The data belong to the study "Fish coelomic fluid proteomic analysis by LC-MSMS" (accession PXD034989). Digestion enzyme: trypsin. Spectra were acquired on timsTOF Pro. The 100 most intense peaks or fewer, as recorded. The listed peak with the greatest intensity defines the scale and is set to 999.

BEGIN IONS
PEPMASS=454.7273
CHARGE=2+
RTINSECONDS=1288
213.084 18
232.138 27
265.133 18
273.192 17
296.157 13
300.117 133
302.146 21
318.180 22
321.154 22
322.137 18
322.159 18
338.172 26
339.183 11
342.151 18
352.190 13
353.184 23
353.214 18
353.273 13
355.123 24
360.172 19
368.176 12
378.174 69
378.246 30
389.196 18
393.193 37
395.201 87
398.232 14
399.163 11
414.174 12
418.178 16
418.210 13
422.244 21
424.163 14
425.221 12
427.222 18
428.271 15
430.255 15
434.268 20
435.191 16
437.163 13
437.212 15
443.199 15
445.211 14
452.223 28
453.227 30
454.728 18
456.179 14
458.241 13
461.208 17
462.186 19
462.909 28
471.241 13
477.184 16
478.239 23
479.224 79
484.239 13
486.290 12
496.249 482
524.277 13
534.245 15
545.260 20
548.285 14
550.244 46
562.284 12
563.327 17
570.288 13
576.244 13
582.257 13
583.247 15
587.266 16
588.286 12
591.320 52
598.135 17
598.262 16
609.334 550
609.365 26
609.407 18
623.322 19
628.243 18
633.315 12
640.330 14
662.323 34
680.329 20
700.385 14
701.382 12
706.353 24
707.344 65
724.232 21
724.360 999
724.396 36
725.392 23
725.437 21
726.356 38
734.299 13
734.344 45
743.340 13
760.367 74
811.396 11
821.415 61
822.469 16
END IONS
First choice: SPDITGYR
Match confidence: 0.99
Other contenders: none
Formula: C39H61N11O14
Theoretical neutral mass: 907.4399 Da
Mass error: +0.1 ppm
Share of listed intensity explained: 64%
Bond coverage: 6 of 7
Precursor neutral mass: 907.440 Da
Order not shown by the fragments: G6-Y7
Fragment assignments:
m/z 213.084: int. PD
m/z 300.117: b(3)
m/z 321.154: y(2)-NH3
m/z 322.137: int. TGY
m/z 378.174: y(3)-NH3
m/z 395.201: y(3)
m/z 454.728: precursor++
m/z 478.239: y(4)-H2O
m/z 479.224: y(4)-NH3
m/z 484.239: int. PDITG
m/z 496.249: y(4)
m/z 591.320: y(5)-H2O
m/z 609.334: y(5)
m/z 706.353: y(6)-H2O
m/z 707.344: y(6)-NH3
m/z 724.360: y(6)
m/z 734.344: b(7)
m/z 821.415: y(7)